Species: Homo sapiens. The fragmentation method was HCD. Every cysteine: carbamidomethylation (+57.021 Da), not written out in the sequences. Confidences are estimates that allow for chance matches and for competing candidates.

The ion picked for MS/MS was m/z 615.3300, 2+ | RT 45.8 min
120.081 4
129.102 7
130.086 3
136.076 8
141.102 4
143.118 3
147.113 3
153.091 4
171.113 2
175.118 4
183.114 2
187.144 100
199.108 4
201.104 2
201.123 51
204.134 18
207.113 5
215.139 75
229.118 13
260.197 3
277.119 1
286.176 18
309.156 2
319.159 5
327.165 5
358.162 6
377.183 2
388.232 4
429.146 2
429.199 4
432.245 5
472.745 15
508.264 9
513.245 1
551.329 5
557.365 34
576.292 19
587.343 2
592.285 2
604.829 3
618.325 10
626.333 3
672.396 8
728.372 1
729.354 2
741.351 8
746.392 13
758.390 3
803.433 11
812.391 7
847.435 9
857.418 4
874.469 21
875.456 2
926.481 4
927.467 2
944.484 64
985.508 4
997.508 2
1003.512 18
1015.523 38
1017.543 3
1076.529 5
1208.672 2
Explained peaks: 147.113 is y1 +K; 204.134 is y2 +G; 319.159 is y3 +D; 432.245 is y4 +L; 618.325 is y5 +W; 847.435 is y7 +TQ; 944.484 is y8 +P; 472.745 is y8^2+; 1015.523 is y9 +A; 508.264 is y9^2+; 215.139 is b2 +TL; 286.176 is b3 +A; 129.102 is y1-18; 130.086 is y1-17; 728.372 is y6-18; 729.354 is y6-17; 926.481 is y8-18; 997.508 is y9-18; 187.144 is a2; 171.113 is PT-28 internal; 199.108 is PT internal; 201.123 is LD-28 internal; 229.118 is LD internal; 309.156 is PTQ-18 internal; 327.165 is PTQ internal; 513.245 is PTQW internal; 626.333 is PTQWL internal
Proposed peptide: TLAPTQWLDGK
Conf.: high
Close rivals: n/a
Mods: none
Precursor mass error: +0.2 ppm
Intensity explained: 67%
Bond coverage: 8 of 10
Protein match: Peptidyl-prolyl cis-trans isomerase-like 1 (PPIL1, Q9Y3C6)
Location: 115-125
Neutral mass: 1228.645 Da
Order not shown by the fragments: T1-L2, T5-Q6